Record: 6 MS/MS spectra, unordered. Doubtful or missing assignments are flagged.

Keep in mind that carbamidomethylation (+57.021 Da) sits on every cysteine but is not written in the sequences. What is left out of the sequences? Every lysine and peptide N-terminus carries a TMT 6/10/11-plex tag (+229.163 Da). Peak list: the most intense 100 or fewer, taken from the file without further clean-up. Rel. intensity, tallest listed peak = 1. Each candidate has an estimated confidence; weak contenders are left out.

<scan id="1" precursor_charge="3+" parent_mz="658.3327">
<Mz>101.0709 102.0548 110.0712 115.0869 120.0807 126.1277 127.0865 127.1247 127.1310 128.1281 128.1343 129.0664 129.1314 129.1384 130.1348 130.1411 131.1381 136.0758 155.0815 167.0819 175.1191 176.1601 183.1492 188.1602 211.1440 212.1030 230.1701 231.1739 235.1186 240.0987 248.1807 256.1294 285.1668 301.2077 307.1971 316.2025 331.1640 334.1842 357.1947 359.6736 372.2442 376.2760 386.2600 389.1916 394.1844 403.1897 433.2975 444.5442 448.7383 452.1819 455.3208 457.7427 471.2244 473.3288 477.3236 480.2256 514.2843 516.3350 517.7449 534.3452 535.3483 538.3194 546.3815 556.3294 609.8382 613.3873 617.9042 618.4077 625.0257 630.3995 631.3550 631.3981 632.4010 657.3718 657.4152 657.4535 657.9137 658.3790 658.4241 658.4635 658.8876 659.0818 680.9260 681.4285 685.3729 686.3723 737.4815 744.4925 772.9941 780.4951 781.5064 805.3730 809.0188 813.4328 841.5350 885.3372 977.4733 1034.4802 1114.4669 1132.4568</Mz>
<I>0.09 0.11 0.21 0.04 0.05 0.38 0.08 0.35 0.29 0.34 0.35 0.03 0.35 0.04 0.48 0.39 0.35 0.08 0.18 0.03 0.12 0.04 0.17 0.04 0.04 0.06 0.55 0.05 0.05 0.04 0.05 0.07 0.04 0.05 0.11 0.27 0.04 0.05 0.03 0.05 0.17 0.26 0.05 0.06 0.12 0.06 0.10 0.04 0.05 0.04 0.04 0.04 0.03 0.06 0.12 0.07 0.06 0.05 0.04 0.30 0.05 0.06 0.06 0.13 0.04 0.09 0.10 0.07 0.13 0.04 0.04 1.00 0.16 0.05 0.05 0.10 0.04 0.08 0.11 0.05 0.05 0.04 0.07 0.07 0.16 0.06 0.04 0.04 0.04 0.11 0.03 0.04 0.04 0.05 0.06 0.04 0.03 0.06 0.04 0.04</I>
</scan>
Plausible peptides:
#1 TNS(+79.97)M(+15.99)GSATGPLPGTK (strong, 85%)
#2 T(+79.97)NSM(+15.99)GSATGPLPGTK (very weak, 15%)
These differ only in where the modification sits.
Formula: C74[13C]8H140N19[15N]2O30PS
Peak annotations under the best match:
126.1277,tag reporter
127.1247,tag reporter
127.1310,tag reporter
128.1281,tag reporter
128.1343,tag reporter
129.1314,tag reporter
129.1384,tag reporter
130.1348,tag reporter
130.1411,tag reporter
131.1381,tag reporter
230.1701,intact tag
231.1739,intact tag M+1
256.1294,internal-TGP
307.1971,y4-H2O 2+
316.2025,y4 2+
376.2760,y1
477.3236,y2
514.2843,b3-H3PO4
516.3350,y3-H2O
534.3452,y3
535.3483,y3 M+1
613.3873,y4-H2O
631.3981,y4
632.4010,y4 M+1
805.3730,b6-H3PO4
841.5350,y6
885.3372,b6-H2O
1034.4802,b9-H3PO4
1132.4568,b9

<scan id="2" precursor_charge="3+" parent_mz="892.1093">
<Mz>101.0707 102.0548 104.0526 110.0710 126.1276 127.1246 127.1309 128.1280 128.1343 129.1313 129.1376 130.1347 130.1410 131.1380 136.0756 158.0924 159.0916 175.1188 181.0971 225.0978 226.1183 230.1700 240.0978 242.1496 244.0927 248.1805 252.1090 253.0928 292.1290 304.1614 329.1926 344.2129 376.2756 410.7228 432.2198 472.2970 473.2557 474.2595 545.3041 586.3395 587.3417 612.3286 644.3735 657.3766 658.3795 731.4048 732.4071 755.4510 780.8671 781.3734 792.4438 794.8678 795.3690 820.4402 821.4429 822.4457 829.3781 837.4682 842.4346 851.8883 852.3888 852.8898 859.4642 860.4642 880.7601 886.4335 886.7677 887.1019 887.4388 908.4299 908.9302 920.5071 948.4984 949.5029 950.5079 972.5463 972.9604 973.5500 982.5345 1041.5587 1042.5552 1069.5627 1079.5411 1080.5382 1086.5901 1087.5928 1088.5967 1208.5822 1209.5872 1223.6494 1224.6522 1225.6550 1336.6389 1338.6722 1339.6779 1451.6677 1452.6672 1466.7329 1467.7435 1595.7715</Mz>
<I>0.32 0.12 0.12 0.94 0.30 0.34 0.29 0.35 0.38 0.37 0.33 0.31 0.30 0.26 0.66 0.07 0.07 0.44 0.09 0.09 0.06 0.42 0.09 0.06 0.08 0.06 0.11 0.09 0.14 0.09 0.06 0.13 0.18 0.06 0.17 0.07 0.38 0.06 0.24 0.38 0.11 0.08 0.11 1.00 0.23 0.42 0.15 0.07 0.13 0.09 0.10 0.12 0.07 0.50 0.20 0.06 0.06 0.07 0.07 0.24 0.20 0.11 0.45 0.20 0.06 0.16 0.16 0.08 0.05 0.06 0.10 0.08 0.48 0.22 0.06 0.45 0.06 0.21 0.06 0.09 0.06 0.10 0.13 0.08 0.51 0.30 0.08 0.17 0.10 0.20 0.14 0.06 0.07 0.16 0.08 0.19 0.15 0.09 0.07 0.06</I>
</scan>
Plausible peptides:
#1 NELAYQMEQDHNLQSVLQER (very strong, 99%)
Formula: C110[13C]4H181N32[15N]O39S
Peak annotations:
101.0707,imm. Q
102.0548,imm. E
104.0526,imm. M
110.0710,imm. H
126.1276,tag reporter
127.1246,tag reporter
127.1309,tag reporter
128.1280,tag reporter
128.1343,tag reporter
129.1313,tag reporter
129.1376,tag reporter
130.1347,tag reporter
130.1410,tag reporter
131.1380,tag reporter
136.0756,imm. Y
158.0924,y1-NH3
175.1188,y1
225.0978,internal-DH-CO
230.1700,intact tag
242.1496,internal-LQ
244.0927,internal-QD
252.1090,internal-HN
253.0928,internal-DH
292.1290,internal-YQ
304.1614,y2
344.2129,b1
432.2198,y3
473.2557,b2
474.2595,b2 M+1
545.3041,y4
586.3395,b3
587.3417,b3 M+1
612.3286,y10 2+
644.3735,y5
657.3766,b4
658.3795,b4 M+1
731.4048,y6
732.4071,y6 M+1
792.4438,a5
794.8678,b11 2+
795.3690,b11 2+ M+1
820.4402,b5
821.4429,b5 M+1
822.4457,b5 M+2
842.4346,y7-NH3
851.8883,b12 2+
852.3888,b12 2+ M+1
852.8898,b12 2+ M+2
859.4642,y7
860.4642,y7 M+1
886.4335,precursor-NH3 3+
886.7677,precursor-NH3 3+ M+1
887.1019,precursor-NH3 3+ M+2
887.4388,precursor-NH3 3+ M+3
908.4299,b13 2+
908.9302,b13 2+ M+1
920.5071,a6
948.4984,b6
949.5029,b6 M+1
950.5079,b6 M+2
972.5463,y8
973.5500,y8 M+1
1069.5627,y9-NH3
1079.5411,b7
1080.5382,b7 M+1
1086.5901,y9
1087.5928,y9 M+1
1088.5967,y9 M+2
1208.5822,b8
1209.5872,b8 M+1
1223.6494,y10
1224.6522,y10 M+1
1225.6550,y10 M+2
1336.6389,b9
1338.6722,y11
1339.6779,y11 M+1
1451.6677,b10
1452.6672,b10 M+1
1466.7329,y12
1467.7435,y12 M+1
1595.7715,y13

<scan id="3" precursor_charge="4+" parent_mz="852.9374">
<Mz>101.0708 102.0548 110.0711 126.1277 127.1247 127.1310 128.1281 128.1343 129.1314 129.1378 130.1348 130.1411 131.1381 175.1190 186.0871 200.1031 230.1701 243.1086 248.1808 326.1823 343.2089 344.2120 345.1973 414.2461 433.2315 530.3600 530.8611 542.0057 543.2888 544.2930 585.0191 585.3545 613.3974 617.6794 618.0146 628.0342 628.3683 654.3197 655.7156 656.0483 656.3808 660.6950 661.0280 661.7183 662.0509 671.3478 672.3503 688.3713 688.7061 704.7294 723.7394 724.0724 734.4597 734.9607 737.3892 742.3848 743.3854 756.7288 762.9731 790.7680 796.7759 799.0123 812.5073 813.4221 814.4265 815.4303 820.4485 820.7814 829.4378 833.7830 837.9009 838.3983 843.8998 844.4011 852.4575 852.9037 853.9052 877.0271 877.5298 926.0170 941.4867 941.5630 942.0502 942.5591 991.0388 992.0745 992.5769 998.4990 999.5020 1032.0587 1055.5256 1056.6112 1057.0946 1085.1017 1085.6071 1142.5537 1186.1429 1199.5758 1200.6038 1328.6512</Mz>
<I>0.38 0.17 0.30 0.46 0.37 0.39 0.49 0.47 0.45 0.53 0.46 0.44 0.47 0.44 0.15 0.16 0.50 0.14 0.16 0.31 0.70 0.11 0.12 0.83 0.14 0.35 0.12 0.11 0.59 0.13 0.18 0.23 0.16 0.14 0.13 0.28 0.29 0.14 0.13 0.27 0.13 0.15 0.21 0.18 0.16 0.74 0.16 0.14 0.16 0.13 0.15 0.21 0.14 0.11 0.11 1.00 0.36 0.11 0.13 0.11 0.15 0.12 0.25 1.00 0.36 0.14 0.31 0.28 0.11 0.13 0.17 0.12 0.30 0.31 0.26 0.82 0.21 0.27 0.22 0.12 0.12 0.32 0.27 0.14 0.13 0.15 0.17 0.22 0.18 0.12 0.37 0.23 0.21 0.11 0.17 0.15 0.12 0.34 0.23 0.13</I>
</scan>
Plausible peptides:
#1 DKKPS(+79.97)LEGVEETEGSGGQAAQEAPAR (very strong, 99%)
Formula: C132[13C]12H238N36[15N]3O53P
Peak annotations:
101.0708,imm. Q
102.0548,imm. E
126.1277,tag reporter
127.1247,tag reporter
127.1310,tag reporter
128.1281,tag reporter
128.1343,tag reporter
129.1314,tag reporter
129.1378,tag reporter
130.1348,tag reporter
130.1411,tag reporter
131.1381,tag reporter
175.1190,y1
186.0871,internal-GQ
200.1031,internal-QA
230.1701,intact tag
243.1086,internal-GGQ
326.1823,y3-NH3
343.2089,y3
344.2120,y3 M+1
345.1973,b1
414.2461,y4
530.3600,b3 2+
530.8611,b3 2+ M+1
543.2888,y5
544.2930,y5 M+1
613.3974,b5-H3PO4 2+
617.6794,b10 3+
618.0146,b10 3+ M+1
654.3197,y6-NH3
660.6950,b11 3+
661.0280,b11 3+ M+1
671.3478,y6
672.3503,y6 M+1
734.4597,b7-H3PO4 2+
734.9607,b7-H3PO4 2+ M+1
737.3892,b13 3+
742.3848,y7
743.3854,y7 M+1
762.9731,b8-H3PO4 2+
812.5073,b9-H3PO4 2+
813.4221,y8
814.4265,y8 M+1
815.4303,y8 M+2
877.0271,b10-H3PO4 2+
877.5298,b10-H3PO4 2+ M+1
926.0170,b10 2+
941.4867,y9
992.0745,b12-H3PO4 2+
992.5769,b12-H3PO4 2+ M+1
998.4990,y10
999.5020,y10 M+1
1032.0587,b12-H2O 2+
1055.5256,y11
1085.1017,b14-H3PO4 2+
1085.6071,b14-H3PO4 2+ M+1
1142.5537,y12
1199.5758,y13

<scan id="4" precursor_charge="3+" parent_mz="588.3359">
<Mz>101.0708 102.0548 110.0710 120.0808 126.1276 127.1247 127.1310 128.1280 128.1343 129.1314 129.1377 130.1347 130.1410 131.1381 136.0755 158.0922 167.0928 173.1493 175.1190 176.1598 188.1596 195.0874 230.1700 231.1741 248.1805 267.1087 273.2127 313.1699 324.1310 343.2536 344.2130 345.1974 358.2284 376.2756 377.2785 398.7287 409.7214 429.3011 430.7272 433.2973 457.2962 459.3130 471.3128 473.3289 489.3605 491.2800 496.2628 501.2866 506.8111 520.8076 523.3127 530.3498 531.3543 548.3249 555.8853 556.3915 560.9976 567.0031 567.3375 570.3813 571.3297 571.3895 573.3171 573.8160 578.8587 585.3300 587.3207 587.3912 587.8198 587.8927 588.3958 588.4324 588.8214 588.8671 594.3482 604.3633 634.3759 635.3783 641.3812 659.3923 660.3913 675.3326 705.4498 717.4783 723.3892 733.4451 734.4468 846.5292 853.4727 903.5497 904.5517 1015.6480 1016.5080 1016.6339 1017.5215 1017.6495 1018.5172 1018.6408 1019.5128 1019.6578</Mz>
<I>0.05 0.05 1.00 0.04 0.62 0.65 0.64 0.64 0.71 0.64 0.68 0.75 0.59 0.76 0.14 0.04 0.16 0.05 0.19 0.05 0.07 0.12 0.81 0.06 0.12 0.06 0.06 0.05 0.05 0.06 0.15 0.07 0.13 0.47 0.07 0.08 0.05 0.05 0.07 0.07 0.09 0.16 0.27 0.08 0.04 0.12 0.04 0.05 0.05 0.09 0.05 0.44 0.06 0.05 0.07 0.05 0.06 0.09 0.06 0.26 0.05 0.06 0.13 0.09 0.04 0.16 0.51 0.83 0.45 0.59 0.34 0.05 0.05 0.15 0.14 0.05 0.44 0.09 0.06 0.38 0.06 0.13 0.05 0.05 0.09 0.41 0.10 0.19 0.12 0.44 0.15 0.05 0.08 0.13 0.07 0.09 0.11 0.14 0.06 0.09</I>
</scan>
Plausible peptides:
#1 QLYVLGHEAM(+15.99)K (very strong, 99%)
Formula: C74[13C]8H133N17[15N]2O21S
Peak annotations:
101.0708,imm. Q
102.0548,imm. E
110.0710,imm. H
126.1276,tag reporter
127.1247,tag reporter
127.1310,tag reporter
128.1280,tag reporter
128.1343,tag reporter
129.1314,tag reporter
129.1377,tag reporter
130.1347,tag reporter
130.1410,tag reporter
131.1381,tag reporter
136.0755,imm. Y
230.1700,intact tag
231.1741,intact tag M+1
324.1310,internal-GHE
358.2284,b1
376.2756,y1
377.2785,y1 M+1
398.7287,y5-CH4SO 2+
430.7272,y5 2+
459.3130,y2-CH4SO
471.3128,b2
520.8076,b7 2+
523.3127,y2
530.3498,y3-CH4SO
531.3543,y3-CH4SO M+1
567.0031,precursor-CH4SO 3+
567.3375,precursor-CH4SO 3+ M+1
585.3300,b8 2+
594.3482,y3
634.3759,b3
635.3783,b3 M+1
659.3923,y4-CH4SO
660.3913,y4-CH4SO M+1
705.4498,a4
723.3892,y4
733.4451,b4
734.4468,b4 M+1
846.5292,b5
853.4727,y6-CH4SO
903.5497,b6
904.5517,b6 M+1

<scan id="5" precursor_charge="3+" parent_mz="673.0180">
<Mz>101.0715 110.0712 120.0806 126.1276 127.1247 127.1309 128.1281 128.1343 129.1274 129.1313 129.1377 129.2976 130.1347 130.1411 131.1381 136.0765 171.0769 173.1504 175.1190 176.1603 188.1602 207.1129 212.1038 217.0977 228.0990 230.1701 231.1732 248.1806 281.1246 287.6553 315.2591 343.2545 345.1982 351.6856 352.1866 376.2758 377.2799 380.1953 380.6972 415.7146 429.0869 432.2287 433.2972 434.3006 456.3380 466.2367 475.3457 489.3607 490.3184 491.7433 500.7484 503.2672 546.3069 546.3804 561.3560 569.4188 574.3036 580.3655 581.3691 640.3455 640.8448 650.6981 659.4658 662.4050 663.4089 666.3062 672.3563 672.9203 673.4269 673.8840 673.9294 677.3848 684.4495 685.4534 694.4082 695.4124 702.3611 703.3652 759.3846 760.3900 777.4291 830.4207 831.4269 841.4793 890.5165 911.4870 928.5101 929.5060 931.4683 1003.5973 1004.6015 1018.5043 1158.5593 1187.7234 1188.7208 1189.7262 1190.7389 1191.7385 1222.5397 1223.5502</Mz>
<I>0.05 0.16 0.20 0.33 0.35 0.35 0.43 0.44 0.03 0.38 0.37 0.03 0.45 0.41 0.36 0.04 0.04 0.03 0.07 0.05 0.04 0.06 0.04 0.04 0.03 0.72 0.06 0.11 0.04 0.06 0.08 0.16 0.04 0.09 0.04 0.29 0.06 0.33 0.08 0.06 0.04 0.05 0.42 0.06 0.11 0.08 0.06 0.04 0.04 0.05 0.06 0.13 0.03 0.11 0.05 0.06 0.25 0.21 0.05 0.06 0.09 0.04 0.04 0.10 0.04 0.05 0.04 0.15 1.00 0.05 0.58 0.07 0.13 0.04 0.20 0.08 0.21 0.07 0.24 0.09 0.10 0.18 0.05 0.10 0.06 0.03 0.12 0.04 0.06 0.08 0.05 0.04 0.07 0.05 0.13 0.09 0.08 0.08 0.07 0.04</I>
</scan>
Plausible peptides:
#1 SDAAQGATSASFNFGK (very strong, 99%)
Formula: C82[13C]8H139N21[15N]2O29
Peak annotations:
101.0715,imm. Q
120.0806,imm. F
126.1276,tag reporter
127.1247,tag reporter
127.1309,tag reporter
128.1281,tag reporter
128.1343,tag reporter
129.1274,tag reporter
129.1313,tag reporter
129.1377,tag reporter
130.1347,tag reporter
130.1411,tag reporter
131.1381,tag reporter
230.1701,intact tag
231.1732,intact tag M+1
376.2758,y1
377.2799,y1 M+1
432.2287,b2
433.2972,y2
434.3006,y2 M+1
503.2672,b3
546.3069,a4
574.3036,b4
580.3655,y3
581.3691,y3 M+1
677.3848,y4-NH3
694.4082,y4
695.4124,y4 M+1
702.3611,b5
703.3652,b5 M+1
759.3846,b6
760.3900,b6 M+1
830.4207,b7
831.4269,b7 M+1
841.4793,y5
911.4870,y6-NH3
928.5101,y6
929.5060,y6 M+1
931.4683,b8
1018.5043,b9
1158.5593,b11-H2O

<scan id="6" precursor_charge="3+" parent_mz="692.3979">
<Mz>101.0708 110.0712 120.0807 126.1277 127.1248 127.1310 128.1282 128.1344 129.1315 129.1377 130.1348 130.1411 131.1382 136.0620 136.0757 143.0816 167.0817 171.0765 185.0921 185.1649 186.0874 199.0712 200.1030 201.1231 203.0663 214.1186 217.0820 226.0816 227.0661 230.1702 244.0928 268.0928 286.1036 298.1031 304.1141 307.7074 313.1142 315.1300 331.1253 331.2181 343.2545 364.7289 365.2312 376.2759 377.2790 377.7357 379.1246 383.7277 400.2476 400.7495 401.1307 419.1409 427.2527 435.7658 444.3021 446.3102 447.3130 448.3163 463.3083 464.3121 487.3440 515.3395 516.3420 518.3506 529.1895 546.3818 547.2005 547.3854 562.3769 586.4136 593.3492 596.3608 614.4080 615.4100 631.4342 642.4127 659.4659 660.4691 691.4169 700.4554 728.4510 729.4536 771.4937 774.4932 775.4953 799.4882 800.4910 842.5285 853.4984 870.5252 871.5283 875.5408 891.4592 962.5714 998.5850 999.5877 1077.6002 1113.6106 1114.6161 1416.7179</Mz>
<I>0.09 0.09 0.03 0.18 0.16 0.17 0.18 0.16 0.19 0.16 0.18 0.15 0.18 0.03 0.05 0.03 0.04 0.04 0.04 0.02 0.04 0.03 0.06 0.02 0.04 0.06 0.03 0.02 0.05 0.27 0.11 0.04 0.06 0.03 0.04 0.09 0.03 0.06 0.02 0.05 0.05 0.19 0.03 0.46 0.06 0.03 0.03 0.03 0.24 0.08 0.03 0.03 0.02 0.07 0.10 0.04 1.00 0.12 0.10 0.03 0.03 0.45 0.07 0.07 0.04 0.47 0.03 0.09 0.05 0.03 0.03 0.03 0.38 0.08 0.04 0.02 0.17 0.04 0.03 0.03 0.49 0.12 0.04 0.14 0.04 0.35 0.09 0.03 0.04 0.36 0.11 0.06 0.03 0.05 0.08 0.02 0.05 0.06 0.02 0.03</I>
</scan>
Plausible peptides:
#1 LEVGLEQQAELM(+15.99)LK (weak, 40%)
#2 other (weak, 60%)
Peak annotations:
101.0708,imm. Q
126.1277,tag reporter
127.1248,tag reporter
127.1310,tag reporter
128.1282,tag reporter
128.1344,tag reporter
129.1315,tag reporter
129.1377,tag reporter
130.1348,tag reporter
130.1411,tag reporter
131.1382,tag reporter
230.1702,intact tag
343.2545,b1
376.2759,y1
377.2790,y1 M+1
444.3021,a2
870.5252,b6
871.5283,b6 M+1
998.5850,b7
999.5877,b7 M+1
1077.6002,y7

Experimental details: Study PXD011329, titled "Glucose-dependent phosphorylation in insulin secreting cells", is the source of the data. Sample: Rattus norvegicus. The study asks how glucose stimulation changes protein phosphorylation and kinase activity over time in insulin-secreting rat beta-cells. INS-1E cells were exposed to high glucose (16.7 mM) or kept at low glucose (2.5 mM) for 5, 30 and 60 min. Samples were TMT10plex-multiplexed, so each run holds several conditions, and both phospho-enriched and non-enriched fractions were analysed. For digestion, trypsin was used. The data come from LTQ Orbitrap Elite.